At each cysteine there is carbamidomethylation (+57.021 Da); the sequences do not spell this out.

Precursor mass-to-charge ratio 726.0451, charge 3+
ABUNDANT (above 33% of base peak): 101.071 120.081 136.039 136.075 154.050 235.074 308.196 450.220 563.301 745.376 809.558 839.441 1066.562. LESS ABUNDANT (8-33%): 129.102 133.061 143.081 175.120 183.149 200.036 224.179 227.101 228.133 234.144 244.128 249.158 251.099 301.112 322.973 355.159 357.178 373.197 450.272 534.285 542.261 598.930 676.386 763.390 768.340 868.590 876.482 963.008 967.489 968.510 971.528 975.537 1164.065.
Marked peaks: internal-PPL at 308.196, y4 at 450.220, b2 at 235.074, y9 at 1066.562, imm Y at 136.075, y7 at 839.441, y5 at 563.301, imm Q at 101.071, b5 at 542.261, internal-PEQ at 355.159, y6 at 676.386, y2 at 234.144, y17++ at 971.528, y17-NH3++ at 963.008, y1-H2O at 129.102
First choice: SM[Oxidation]PPLPEQTIVQYLISESK
Assignment confidence: 90%
PTMs: oxidation on M2
Calculated mass: 2175.1133 Da
Mass error: +0.1 ppm
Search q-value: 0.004
Protein match: R3H domain-containing protein (DDB_G0287869, Q54JZ9)
Location: 254-272
Neutral mass: 2175.113 Da

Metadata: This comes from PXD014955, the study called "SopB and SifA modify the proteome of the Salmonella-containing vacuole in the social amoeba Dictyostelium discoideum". The study covers Dictyostelium discoideum and Salmonella enterica subsp. enterica serovar Typhimurium str. 14028S. The sample: fraction: gel slice 7. Digested with trypsin. Acquisition: HCD on Q Exactive.